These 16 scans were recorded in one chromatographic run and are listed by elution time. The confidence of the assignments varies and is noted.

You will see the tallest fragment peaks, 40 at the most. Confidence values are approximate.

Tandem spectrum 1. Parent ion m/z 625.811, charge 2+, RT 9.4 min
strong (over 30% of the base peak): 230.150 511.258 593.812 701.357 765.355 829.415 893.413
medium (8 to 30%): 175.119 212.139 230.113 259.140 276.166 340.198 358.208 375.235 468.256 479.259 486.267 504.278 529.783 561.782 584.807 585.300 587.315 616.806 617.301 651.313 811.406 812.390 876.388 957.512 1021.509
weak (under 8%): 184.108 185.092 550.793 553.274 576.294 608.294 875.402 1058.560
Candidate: GATKQNM[Oxidation]EVTR
Posterior probability: 0.99
PTMs: oxidation on M7 | Measured neutral mass: 1249.607 Da
Peak annotations: {"175.12": "y1", "276.17": "y2", "375.24": "y3", "504.28": "y4", "651.31": "y5", "765.36": "y6", "893.41": "y7", "1021.51": "y8", "511.26": "y8++", "561.78": "y9++", "230.11": "b3", "358.21": "b4", "486.27": "b5", "876.39": "b8", "259.14": "y2-NH3", "587.32": "y5-CH4SO", "701.36": "y6-CH4SO", "829.42": "y7-CH4SO", "875.40": "y7-H2O", "957.51": "y8-CH4SO", "479.26": "y8-CH4SO++", "1058.56": "y9-CH4SO", "529.78": "y9-CH4SO++", "553.27": "y9-NH3++", "340.20": "b4-H2O", "468.26": "b5-H2O", "812.39": "b8-CH4SO", "593.81": "prec-CH4SO++", "616.81": "prec-H2O++", "617.30": "prec-NH3++", "212.14": "int. TK-H2O", "230.15": "int. TK"}

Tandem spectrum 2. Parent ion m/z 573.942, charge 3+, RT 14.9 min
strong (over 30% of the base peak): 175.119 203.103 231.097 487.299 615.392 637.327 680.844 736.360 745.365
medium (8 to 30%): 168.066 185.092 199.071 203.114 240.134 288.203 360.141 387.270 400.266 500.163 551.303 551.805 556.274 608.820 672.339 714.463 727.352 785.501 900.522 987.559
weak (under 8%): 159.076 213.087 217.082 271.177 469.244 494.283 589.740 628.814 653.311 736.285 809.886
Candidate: TEESGN[Deamidated]NSDAVKSPKR
Posterior probability: 0.75
Other contenders: TEESGNN[Deamidated]SDAVKSPKR (0.20)
Positional isomers that this scan does not fully resolve.
Measured neutral mass: 1718.804 Da
Peak annotations for the first candidate: {"175.12": "y1", "400.27": "y3", "487.30": "y4", "615.39": "y5", "714.46": "y6", "785.50": "y7", "900.52": "y8", "987.56": "y9", "494.28": "y9++", "551.30": "y10++", "608.82": "y11++", "637.33": "y12++", "680.84": "y13++", "745.37": "y14++", "809.89": "y15++", "231.10": "b2", "360.14": "b3", "628.81": "y12-NH3++", "736.36": "y14-H2O++", "213.09": "b2-H2O", "203.10": "a2", "185.09": "int. SP", "199.07": "int. ES-H2O", "217.08": "int. ES", "551.81": "y10++ isotope"}

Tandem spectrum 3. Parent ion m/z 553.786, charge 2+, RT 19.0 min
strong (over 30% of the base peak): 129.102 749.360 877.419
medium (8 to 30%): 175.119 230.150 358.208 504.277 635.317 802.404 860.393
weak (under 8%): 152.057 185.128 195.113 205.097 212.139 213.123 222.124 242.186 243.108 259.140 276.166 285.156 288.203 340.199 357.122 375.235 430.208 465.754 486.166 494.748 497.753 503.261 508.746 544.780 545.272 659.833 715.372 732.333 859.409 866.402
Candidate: TKQNMEVTR
Posterior probability: 0.99
PTMs: none | Measured neutral mass: 1105.557 Da
Peak annotations: {"175.12": "y1", "276.17": "y2", "375.24": "y3", "504.28": "y4", "635.32": "y5", "749.36": "y6", "877.42": "y7", "503.26": "y8++", "230.15": "b2", "358.21": "b3", "732.33": "b6", "259.14": "y2-NH3", "859.41": "y7-H2O", "860.39": "y7-NH3", "430.21": "y7-H2O++", "494.75": "y8-NH3++", "212.14": "b2-H2O", "213.12": "b2-NH3", "340.20": "b3-H2O", "544.78": "prec-H2O++", "545.27": "prec-NH3++", "243.11": "int. QN"}

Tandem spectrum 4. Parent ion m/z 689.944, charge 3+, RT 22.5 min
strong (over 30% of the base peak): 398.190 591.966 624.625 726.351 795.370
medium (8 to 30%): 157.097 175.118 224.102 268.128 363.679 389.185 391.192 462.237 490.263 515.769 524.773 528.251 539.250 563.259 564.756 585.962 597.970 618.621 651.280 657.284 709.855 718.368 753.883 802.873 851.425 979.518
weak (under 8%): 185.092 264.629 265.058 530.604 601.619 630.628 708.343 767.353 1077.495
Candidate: S[Phospho]PTAS[Phospho]EKSVKS[Phospho]PTHSER
Posterior probability: 0.35
Other contenders: S[Phospho]PTASEKS[Phospho]VKS[Phospho]PTHSER (0.30); SPT[Phospho]ASEKS[Phospho]VKS[Phospho]PTHSER (0.15); SPT[Phospho]AS[Phospho]EKSVKS[Phospho]PTHSER (0.15)
Positional isomers that this scan does not fully resolve.
Measured neutral mass: 2066.810 Da
Peak annotations for the first candidate: {"175.12": "y1", "391.19": "y3", "528.25": "y4", "264.63": "y4++", "726.35": "y6", "363.68": "y6++", "265.06": "b2", "708.34": "y6-H2O", "795.37": "y7-H3PO4", "398.19": "y7-H3PO4++", "462.24": "y8-H3PO4++", "767.35": "y13-H3PO4++", "802.87": "y14-H3PO4++", "268.13": "b3-H3PO4", "1077.50": "b10-H3PO4", "539.25": "b10-H3PO4++", "657.28": "prec-H3PO4+++"}

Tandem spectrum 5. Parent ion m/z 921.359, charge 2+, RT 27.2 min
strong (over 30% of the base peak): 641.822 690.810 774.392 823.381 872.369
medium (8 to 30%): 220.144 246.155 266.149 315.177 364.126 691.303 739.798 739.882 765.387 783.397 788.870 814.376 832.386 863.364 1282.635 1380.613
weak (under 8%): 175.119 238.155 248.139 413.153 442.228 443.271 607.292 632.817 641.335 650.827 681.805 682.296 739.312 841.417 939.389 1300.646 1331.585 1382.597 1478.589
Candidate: S[Phospho]PVPSEKAES[Phospho]EKS[Phospho]AR
Posterior probability: 0.95
PTMs: phosphorylation on S1, phosphorylation on S10 and phosphorylation on S13 | Measured neutral mass: 1840.703 Da
Peak annotations: {"175.12": "y1", "246.16": "y2", "413.15": "y3", "1478.59": "y12", "739.80": "y12++", "364.13": "b3", "315.18": "y3-H3PO4", "443.27": "y4-H3PO4", "739.31": "y6-H3PO4", "939.39": "y8-H3PO4", "1380.61": "y12-H3PO4", "690.81": "y12-H3PO4++", "788.87": "y14-H3PO4++", "266.15": "b3-H3PO4", "1331.59": "b12-H3PO4", "872.37": "prec-H3PO4++", "442.23": "int. PSEK"}

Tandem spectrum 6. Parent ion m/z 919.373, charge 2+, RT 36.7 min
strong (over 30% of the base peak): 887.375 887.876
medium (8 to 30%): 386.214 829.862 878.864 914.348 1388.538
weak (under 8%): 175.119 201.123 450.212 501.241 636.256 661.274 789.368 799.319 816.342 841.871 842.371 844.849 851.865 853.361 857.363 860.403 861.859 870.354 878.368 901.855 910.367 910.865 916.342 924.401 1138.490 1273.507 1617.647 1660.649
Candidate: DIQQEYDAKC[Carbamidomethyl]DQM[Oxidation]R with a sodium ion in place of a proton (+21.982 Da); the site is not settled
Posterior probability: 0.90
Measured neutral mass: 1836.731 Da
Peak annotations: {"175.12": "y1", "450.21": "y3", "853.36": "y6", "924.40": "y7", "861.86": "y13++", "636.26": "b5", "799.32": "b6", "914.35": "b7", "1273.51": "b10", "1388.54": "b11", "386.21": "y3-CH4SO", "501.24": "y4-CH4SO", "661.27": "y5-CH4SO", "789.37": "y6-CH4SO", "860.40": "y7-CH4SO", "1138.49": "y9-CH4SO", "829.86": "y13-CH4SO++", "201.12": "a2", "887.38": "prec-CH4SO++", "910.37": "prec-H2O++", "910.87": "prec-NH3++", "887.88": "prec-CH4SO++ isotope"}

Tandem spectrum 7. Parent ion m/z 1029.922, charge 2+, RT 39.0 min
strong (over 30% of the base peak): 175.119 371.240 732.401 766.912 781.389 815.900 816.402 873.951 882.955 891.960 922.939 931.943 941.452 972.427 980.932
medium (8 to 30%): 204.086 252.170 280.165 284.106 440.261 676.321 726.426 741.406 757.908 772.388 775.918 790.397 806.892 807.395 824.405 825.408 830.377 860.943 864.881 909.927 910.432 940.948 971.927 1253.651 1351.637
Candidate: MTS[Phospho]PIGSGS[Phospho]EKSAKS[Phospho]PVR
Posterior probability: 0.50
Other contenders: MTS[Phospho]PIGS[Phospho]GSEKSAKS[Phospho]PVR (0.35)
Positional isomers that this scan does not fully resolve.
Measured neutral mass: 2057.829 Da
Peak annotations for the first candidate: {"175.12": "y1", "371.24": "y3", "824.41": "y7", "830.38": "y15++", "440.26": "y4-H3PO4", "726.43": "y7-H3PO4", "1351.64": "y13-H3PO4", "676.32": "y13-H3PO4++", "781.39": "y15-H3PO4++", "864.88": "y16-H3PO4++", "980.93": "prec-H3PO4++"}

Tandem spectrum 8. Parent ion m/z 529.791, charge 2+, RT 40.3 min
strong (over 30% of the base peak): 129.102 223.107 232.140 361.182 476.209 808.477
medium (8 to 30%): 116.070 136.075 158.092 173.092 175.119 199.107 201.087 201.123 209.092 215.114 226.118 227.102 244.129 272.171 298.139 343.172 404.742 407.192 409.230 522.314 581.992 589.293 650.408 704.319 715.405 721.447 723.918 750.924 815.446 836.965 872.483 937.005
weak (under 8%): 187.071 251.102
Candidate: SYSAKIHPR
Posterior probability: 0.99
PTMs: none | Measured neutral mass: 1057.567 Da
Peak annotations: {"175.12": "y1", "272.17": "y2", "409.23": "y3", "522.31": "y4", "650.41": "y5", "721.45": "y6", "808.48": "y7", "404.74": "y7++", "251.10": "b2", "158.09": "y1-NH3", "223.11": "a2", "136.08": "imm(Y)"}

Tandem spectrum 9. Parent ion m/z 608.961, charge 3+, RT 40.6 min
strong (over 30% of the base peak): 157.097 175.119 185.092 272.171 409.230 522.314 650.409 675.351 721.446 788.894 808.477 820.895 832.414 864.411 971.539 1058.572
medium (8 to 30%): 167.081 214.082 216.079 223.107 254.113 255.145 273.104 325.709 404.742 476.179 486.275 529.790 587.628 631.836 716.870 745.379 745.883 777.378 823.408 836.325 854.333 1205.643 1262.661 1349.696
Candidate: PSSGM[Oxidation]SGFSYSAKIHPR
Posterior probability: 0.99
PTMs: oxidation on M5 | Measured neutral mass: 1823.861 Da
Peak annotations: {"175.12": "y1", "272.17": "y2", "409.23": "y3", "522.31": "y4", "650.41": "y5", "325.71": "y5++", "721.45": "y6", "808.48": "y7", "404.74": "y7++", "971.54": "y8", "486.28": "y8++", "1058.57": "y9", "529.79": "y9++", "1205.64": "y10", "1262.66": "y11", "631.84": "y11++", "1349.70": "y12", "675.35": "y12++", "777.38": "y14++", "820.90": "y15++", "864.41": "y16++", "185.09": "b2", "476.18": "b5", "854.33": "b9", "255.15": "y2-NH3", "745.38": "y14-CH4SO++", "788.89": "y15-CH4SO++", "832.41": "y16-CH4SO++", "167.08": "b2-H2O", "254.11": "b3-H2O", "836.33": "b9-H2O", "157.10": "a2", "587.63": "prec-CH4SO+++", "745.88": "y14-CH4SO++ isotope"}

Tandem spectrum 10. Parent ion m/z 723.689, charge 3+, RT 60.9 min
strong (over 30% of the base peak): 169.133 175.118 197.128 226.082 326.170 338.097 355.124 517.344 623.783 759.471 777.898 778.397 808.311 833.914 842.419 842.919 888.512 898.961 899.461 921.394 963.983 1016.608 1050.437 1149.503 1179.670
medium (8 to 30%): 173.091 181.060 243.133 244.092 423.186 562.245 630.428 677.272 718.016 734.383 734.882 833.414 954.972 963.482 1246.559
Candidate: Q[Deamidated]NELESC[Carbamidomethyl]QYKEEITKLR
Posterior probability: 0.70
Other contenders: QN[Deamidated]ELESC[Carbamidomethyl]QYKEEITKLR (0.30)
Positional isomers that this scan does not fully resolve.
Measured neutral mass: 2168.045 Da
Peak annotations for the first candidate: {"175.12": "y1", "517.34": "y4", "630.43": "y5", "759.47": "y6", "888.51": "y7", "1016.61": "y8", "1179.67": "y9", "734.38": "y11++", "777.90": "y12++", "842.42": "y13++", "898.96": "y14++", "963.48": "y15++", "244.09": "b2", "833.41": "y13-H2O++", "833.91": "y13-NH3++", "954.97": "y15-NH3++", "226.08": "b2-H2O", "355.12": "b3-H2O", "718.02": "prec-NH3+++", "243.13": "int. EL", "734.88": "y11++ isotope", "778.40": "y12++ isotope", "842.92": "y13++ isotope", "899.46": "y14++ isotope", "963.98": "y15++ isotope"}

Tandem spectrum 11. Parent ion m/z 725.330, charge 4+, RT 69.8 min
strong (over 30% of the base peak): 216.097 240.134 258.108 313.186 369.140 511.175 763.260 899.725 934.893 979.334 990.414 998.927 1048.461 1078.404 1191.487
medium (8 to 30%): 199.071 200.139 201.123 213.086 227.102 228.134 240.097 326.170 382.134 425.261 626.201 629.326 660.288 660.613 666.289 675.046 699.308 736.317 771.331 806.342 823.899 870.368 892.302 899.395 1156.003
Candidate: AIQSSTSQVQEQYEKLVSEHDNC[Cysteinyl]R
Posterior probability: 0.85
PTMs: cysteinylation on C23 | Measured neutral mass: 2897.291 Da
Peak annotations: {"199.07": "y2++", "511.18": "y3", "626.20": "y4", "763.26": "y5", "382.13": "y5++", "892.30": "y6", "979.33": "y7", "1078.40": "y8", "1191.49": "y9", "660.29": "y10++", "806.34": "y12++", "870.37": "y13++", "934.89": "y14++", "998.93": "y15++", "666.29": "y15+++", "1048.46": "y16++", "699.31": "y16+++", "1156.00": "y18++", "313.19": "b3", "990.41": "y15-NH3++", "200.14": "int. QV-CO", "216.10": "int. QS", "228.13": "int. QV", "240.10": "int. QE-H2O", "258.11": "int. QE"}

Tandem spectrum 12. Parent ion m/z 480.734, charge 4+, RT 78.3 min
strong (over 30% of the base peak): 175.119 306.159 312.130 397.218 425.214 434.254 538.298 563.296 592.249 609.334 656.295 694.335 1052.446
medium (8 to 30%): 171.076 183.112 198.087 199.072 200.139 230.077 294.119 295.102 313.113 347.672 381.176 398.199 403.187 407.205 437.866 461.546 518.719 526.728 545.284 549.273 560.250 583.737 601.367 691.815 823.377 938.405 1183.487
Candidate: QS[Dehydrated]NILAKMNDEMEKMR
Posterior probability: 0.75
Measured neutral mass: 1918.907 Da
Peak annotations: {"175.12": "y1", "306.16": "y2", "434.25": "y3", "563.30": "y4", "694.34": "y5", "347.67": "y5++", "823.38": "y6", "938.41": "y7", "1052.45": "y8", "526.73": "y8++", "1183.49": "y9", "592.25": "y9++", "656.30": "y10++", "437.87": "y10+++", "691.82": "y11++", "461.55": "y11+++", "198.09": "b2", "312.13": "b3", "425.21": "b4", "538.30": "b5", "609.33": "b6", "549.27": "b10++", "545.28": "y4-H2O", "403.19": "y6-H2O++", "583.74": "y9-NH3++", "294.12": "b3-H2O", "295.10": "b3-NH3", "407.21": "b4-H2O", "397.22": "a4", "200.14": "int. AK", "230.08": "int. ND"}

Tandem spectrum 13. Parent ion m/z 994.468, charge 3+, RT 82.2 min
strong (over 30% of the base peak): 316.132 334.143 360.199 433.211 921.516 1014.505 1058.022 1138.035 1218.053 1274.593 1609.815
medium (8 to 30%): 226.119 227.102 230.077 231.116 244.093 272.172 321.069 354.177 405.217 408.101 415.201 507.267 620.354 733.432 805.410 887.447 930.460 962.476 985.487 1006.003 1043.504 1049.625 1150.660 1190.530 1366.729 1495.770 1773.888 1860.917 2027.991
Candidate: TTMVIC[Carbamidomethyl]C[Carbamidomethyl]SPASYNESETKSTLLFGQR with an M+1 precursor
Posterior probability: 0.99
PTMs: carbamidomethylation on C6 and carbamidomethylation on C7 | Measured neutral mass: 2980.382 Da (M+1 peak)
Peak annotations: {"360.20": "y3", "507.27": "y4", "620.35": "y5", "733.43": "y6", "921.52": "y8", "1150.66": "y10", "1366.73": "y12", "1495.77": "y13", "1609.82": "y14", "805.41": "y14++", "930.46": "y16++", "2027.99": "y18", "1014.51": "y18++", "1058.02": "y19++", "1138.04": "y20++", "1218.05": "y21++", "1274.59": "y22++", "334.14": "b3", "433.21": "b4", "316.13": "b3-H2O", "415.20": "b4-H2O", "405.22": "a4", "231.12": "int. MV", "244.09": "int. NE", "321.07": "int. C[Carbamidomethyl]C[Carbamidomethyl]", "408.10": "int. C[Carbamidomethyl]C[Carbamidomethyl]S"}

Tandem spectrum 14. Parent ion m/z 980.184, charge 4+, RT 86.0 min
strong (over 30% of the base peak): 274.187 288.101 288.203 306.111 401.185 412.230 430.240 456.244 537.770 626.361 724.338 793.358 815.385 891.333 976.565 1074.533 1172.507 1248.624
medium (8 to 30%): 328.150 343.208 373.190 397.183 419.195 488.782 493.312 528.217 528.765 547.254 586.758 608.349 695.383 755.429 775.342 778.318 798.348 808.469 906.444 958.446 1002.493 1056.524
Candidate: AM[Oxidation]SLQC[Carbamidomethyl]APTEKPLS[Phospho]DTIKS[Phospho]PVVSEPAIS[Phospho]PVSS[Phospho]VR
Posterior probability: 0.25
Other contenders: AM[Oxidation]SLQC[Carbamidomethyl]APTEKPLSDTIKS[Phospho]PVVS[Phospho]EPAIS[Phospho]PVSS[Phospho]VR (0.20); AM[Oxidation]SLQC[Carbamidomethyl]APTEKPLSDT[Phospho]IKS[Phospho]PVVSEPAIS[Phospho]PVSS[Phospho]VR (0.15); AM[Oxidation]SLQC[Carbamidomethyl]APT[Phospho]EKPLSDTIKS[Phospho]PVVSEPAIS[Phospho]PVSS[Phospho]VR (0.10)
Positional isomers that this scan does not fully resolve.
Measured neutral mass: 3916.707 Da
Peak annotations for the first candidate: {"274.19": "y2", "528.22": "y4", "724.34": "y6", "891.33": "y7", "1172.51": "y10", "586.76": "y10++", "306.11": "b3", "419.20": "b4", "547.25": "b5", "778.32": "b7", "343.21": "y3-H3PO4", "430.24": "y4-H3PO4", "626.36": "y6-H3PO4", "793.36": "y7-H3PO4", "397.18": "y7-H3PO4++", "906.44": "y8-H3PO4", "1074.53": "y10-H3PO4", "537.77": "y10-H3PO4++", "288.10": "b3-H2O", "401.19": "b4-H2O", "328.15": "int. PTE", "456.24": "int. PTEK"}

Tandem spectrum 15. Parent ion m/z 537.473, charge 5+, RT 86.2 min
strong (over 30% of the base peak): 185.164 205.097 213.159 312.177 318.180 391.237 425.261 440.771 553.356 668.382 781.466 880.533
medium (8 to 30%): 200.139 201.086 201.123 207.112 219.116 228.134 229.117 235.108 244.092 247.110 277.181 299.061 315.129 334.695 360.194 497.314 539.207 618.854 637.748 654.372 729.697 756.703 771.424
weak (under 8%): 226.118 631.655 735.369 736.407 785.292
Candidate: GFLVM[Oxidation]VEC[Cysteinyl]KAYAENIVIDKLHR
Posterior probability: 0.85
PTMs: oxidation on M5 and cysteinylation on C8 | Measured neutral mass: 2682.329 Da
Peak annotations: {"312.18": "y2", "425.26": "y3", "553.36": "y4", "277.18": "y4++", "668.38": "y5", "334.70": "y5++", "781.47": "y6", "391.24": "y6++", "880.53": "y7", "440.77": "y7++", "497.31": "y8++", "618.85": "y10++", "654.37": "y11++", "771.42": "y13++", "205.10": "b2", "318.18": "b3", "185.16": "int. LV-CO", "200.14": "int. KA", "201.09": "int. AE", "201.12": "int. VE-CO", "207.11": "int. AY-CO", "213.16": "int. LV", "219.12": "int. VM[Oxidation]-CO", "228.13": "int. NI", "229.12": "int. VE", "235.11": "int. AY", "244.09": "int. EN", "247.11": "int. VM[Oxidation]", "315.13": "int. AEN", "360.19": "int. LVM[Oxidation]"}

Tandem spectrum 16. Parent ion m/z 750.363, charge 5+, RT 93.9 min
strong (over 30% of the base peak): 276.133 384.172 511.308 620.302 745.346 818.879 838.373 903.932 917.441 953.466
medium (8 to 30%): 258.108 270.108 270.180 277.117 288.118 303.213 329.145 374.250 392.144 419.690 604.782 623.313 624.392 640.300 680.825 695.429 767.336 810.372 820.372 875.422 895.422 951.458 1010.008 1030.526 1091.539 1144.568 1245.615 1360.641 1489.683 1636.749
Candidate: FQSSAVM[Oxidation]ALQEASEAYLVGLFEDTNLC[Cysteinyl]AIHAKR
Posterior probability: 0.90
PTMs: oxidation on M7 and cysteinylation on C27 | Measured neutral mass: 3746.779 Da
Peak annotations: {"303.21": "y2", "374.25": "y3", "511.31": "y4", "624.39": "y5", "695.43": "y6", "917.44": "y7", "1030.53": "y8", "1144.57": "y9", "1245.62": "y10", "623.31": "y10++", "1360.64": "y11", "680.83": "y11++", "1489.68": "y12", "745.35": "y12++", "1636.75": "y13", "818.88": "y13++", "875.42": "y14++", "903.93": "y15++", "953.47": "y16++", "1010.01": "y17++", "1091.54": "y18++", "276.13": "b2", "620.30": "b6", "767.34": "b7", "838.37": "b8", "951.46": "b9", "810.37": "y13-NH3++", "895.42": "y15-NH3++", "258.11": "int. QE", "270.11": "int. EAS-H2O", "270.18": "int. LVG", "277.12": "int. FE", "288.12": "int. EAS", "329.15": "int. QEA", "392.14": "int. FED"}

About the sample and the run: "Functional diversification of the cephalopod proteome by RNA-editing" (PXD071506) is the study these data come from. The study's record names Homo sapiens and Doryteuthis pealeii. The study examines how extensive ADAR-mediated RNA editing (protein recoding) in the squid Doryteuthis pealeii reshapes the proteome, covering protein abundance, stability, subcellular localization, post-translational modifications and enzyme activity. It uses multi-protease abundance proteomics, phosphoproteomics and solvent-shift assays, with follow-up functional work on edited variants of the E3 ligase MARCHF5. Proteolysis: trypsin. Instrument: Orbitrap Exploris 480; fragmentation: HCD.